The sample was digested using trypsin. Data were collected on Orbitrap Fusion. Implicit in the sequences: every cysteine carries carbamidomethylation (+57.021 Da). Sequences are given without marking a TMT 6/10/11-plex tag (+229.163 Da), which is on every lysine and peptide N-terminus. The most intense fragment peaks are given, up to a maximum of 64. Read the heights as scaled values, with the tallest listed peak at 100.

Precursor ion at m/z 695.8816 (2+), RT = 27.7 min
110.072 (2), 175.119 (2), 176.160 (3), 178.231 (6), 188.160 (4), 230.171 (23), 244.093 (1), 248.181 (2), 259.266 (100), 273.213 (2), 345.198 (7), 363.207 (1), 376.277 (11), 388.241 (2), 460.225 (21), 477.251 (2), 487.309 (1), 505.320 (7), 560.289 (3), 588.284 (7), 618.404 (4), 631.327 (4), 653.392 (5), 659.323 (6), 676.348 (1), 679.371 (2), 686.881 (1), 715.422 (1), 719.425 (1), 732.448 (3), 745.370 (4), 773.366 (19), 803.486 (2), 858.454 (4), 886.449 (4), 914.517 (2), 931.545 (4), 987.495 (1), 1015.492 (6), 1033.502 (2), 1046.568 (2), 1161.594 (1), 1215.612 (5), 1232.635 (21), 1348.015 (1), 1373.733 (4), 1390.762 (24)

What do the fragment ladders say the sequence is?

Precursor at m/z 695.8816 and 2+, hence neutral mass 1389.749 Da.

Take water plus a proton (19.018) as the start and read the y series from the C-terminus:
y1 376.277: +357.259 = K(+229.16)
y2 505.320: +129.043 = E
y3 618.404: +113.084 = L/I
y4 732.448: +114.044 = N
y5 803.486: +71.038 = A
y6 931.545: +128.059 = Q
y7 1046.568: +115.023 = D
From: last y ion; to: whole peptide (MH+); difference: 344.19 = D with the terminal +229.16

The b ladder begins at 1.007 (a proton) and is read from the N-terminus:
b1 345.198: +344.191 = D with the terminal +229.16
b2 460.225: +115.027 = D
b3 588.284: +128.059 = Q
b4 659.323: +71.039 = A
b5 773.366: +114.043 = N
b6 886.449: +113.083 = L/I
b7 1015.492: +129.043 = E
Between the last b ion and the whole peptide (MH+ - H2O): 357.25 = K(+229.16)

Assigned peptide DDQANIEK, theoretical mass 1389.751 Da. Telling L from I takes more than these masses.

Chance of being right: 0.99
Peaks accounted for:
376.277 → y(1)
505.320 → y(2)
618.404 → y(3)
732.448 → y(4)
803.486 → y(5)
931.545 → y(6)
1046.568 → y(7)
345.198 → b(1)
460.225 → b(2)
588.284 → b(3)
659.323 → b(4)
773.366 → b(5)
886.449 → b(6)
1015.492 → b(7)
487.309 → y(2)-18
715.422 → y(4)-17
914.517 → y(6)-17
560.289 → a(3)
631.327 → a(4)
745.370 → a(5)
858.454 → a(6)
987.495 → a(7)
686.881 → p-18^2
1390.762 → p
230.171 → intact tag